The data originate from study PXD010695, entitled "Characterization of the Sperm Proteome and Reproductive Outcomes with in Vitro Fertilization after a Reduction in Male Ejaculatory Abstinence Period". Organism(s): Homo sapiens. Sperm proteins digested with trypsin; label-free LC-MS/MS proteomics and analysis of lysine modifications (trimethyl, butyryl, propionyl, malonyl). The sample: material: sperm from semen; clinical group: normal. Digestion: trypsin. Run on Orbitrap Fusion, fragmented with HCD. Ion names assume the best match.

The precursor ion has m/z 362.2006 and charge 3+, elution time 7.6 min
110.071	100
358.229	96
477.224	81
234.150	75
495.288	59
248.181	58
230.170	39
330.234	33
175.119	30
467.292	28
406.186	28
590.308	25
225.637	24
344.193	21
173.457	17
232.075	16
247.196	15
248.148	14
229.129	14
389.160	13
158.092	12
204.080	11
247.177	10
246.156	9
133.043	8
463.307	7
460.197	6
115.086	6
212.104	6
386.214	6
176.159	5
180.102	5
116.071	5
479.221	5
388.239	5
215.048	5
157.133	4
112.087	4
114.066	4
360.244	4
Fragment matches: 175.119 is y1; 246.156 is y2; 406.186 is y3; 477.224 is y4; 590.308 is y5; 358.229 is b1; 495.288 is b2; 248.148 is b2++; 158.092 is y1-NH3; 229.129 is y2-NH3; 389.160 is y3-NH3; 460.197 is y4-NH3; 330.234 is a1; 467.292 is a2; 204.080 is int. AC(cam)-CO; 232.075 is int. AC(cam); 110.071 is imm(H); 112.087 is imm(R-NH3); 133.043 is imm(C(cam)); 230.170 is cleaved tag
Candidates: {"(tmt)-QHLAC(cam)AR": 0.99}
Chemical formula: C42[13C]4H78N15[15N]O12S
Monoisotopic mass: 1083.5810 Da
Precursor error: -1.0 ppm
Bonds covered: 6 of 6
From protein: NF-kappa-B inhibitor epsilon (NFKBIE, O00221)
Taxon: Homo sapiens
Order taken from the database: none